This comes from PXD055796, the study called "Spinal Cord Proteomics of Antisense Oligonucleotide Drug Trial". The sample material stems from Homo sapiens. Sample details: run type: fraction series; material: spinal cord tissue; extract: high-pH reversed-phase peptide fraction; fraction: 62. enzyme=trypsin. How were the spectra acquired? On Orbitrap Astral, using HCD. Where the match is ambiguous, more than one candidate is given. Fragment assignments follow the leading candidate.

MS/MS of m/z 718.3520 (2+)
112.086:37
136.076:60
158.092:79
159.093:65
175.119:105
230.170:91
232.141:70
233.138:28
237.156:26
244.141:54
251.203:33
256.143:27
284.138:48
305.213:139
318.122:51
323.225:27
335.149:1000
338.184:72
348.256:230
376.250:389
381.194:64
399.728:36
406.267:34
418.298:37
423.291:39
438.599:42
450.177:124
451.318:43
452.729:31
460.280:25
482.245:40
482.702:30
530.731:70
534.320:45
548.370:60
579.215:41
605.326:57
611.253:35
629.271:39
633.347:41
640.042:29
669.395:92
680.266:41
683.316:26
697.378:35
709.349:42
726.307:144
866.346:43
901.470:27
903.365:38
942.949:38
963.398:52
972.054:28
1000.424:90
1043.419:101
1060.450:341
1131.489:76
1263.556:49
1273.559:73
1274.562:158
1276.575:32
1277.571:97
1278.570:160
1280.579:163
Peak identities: 175.119 y1 +R | 335.149 y2 +C(+57.02) | 450.177 y3 +D | 579.215 y4 +E | 680.266 y5 +T | 866.346 y6 +W | 963.398 y7 +P | 1060.450 y8 +P | 530.731 y8++ | 376.250 b1 +(+304.21)-A | 158.092 y1-NH3 | 318.122 y2-NH3 | 1043.419 y8-NH3 | 348.256 a1 | 709.349 precursor-H2O++ | 256.143 PW-CO internal | 284.138 PW internal | 381.194 PPW internal | 726.307 PPWTED internal | 112.086 Imm-R-NH3 | 159.093 Imm-W | 305.213 tag ion
Peptide call: (+304.21)-APPWTEDC(+57.02)R, probability 99%
Modified residues: a TMTpro tag on the N-terminus and carbamidomethylation on C8
Chemical formula: C56[13C]7H95N15[15N]2O19S
Calculated monoisotopic mass: 1434.6886 Da
Matched intensity: 58%
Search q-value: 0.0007
Protein's organism: Homo sapiens
Termini: one end was not made by the enzyme
Residues whose order the peaks leave open: none